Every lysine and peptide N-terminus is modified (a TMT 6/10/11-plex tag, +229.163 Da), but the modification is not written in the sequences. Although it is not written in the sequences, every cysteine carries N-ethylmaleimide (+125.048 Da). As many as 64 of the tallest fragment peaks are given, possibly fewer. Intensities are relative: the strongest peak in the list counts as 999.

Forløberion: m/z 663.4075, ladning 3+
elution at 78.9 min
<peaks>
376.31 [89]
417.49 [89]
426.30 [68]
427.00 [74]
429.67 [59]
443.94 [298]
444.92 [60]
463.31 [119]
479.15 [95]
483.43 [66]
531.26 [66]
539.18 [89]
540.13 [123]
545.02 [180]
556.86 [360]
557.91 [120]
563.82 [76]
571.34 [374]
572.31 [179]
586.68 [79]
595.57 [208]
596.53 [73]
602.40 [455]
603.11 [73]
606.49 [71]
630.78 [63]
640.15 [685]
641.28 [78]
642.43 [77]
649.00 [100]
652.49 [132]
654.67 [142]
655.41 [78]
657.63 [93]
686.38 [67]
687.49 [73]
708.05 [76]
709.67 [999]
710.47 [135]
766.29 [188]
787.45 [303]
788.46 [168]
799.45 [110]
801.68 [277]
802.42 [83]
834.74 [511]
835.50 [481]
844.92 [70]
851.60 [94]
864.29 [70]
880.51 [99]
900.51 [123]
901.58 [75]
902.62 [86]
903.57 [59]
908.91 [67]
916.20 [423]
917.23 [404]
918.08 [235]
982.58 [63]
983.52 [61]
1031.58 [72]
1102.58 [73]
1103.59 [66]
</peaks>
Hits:
* AKVEAMTLDLAVLR: 0.99
Calculated mass: 1987.1906 Da
Error: +5.1 ppm
Explained intensity: 30%
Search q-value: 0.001
Source protein: WW domain-containing oxidoreductase (Wwox, Q91WL8)
Protein positions: 175-188
Taxon: Mus musculus
Residues whose order the peaks leave open: A1-E4, V12-R14
Fragment assignments: b4^2 443.94, b6^2 545.02, y5 571.34, y5+i 572.31, b7^2 595.57, y6 686.38, b9^2 709.67, b10^2 766.29, y7 799.45, b11^2 801.68, y8 900.51, y8+i 901.58, y9 1031.58, y10 1102.58

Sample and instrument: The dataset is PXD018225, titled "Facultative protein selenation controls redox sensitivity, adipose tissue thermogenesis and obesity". The sample was taken from Mus musculus. The protease used was trypsin. Fragmentation was carried out by CID, with LTQ Orbitrap Velos as the instrument. MS2 resolution: low (0.5 m/z tolerance).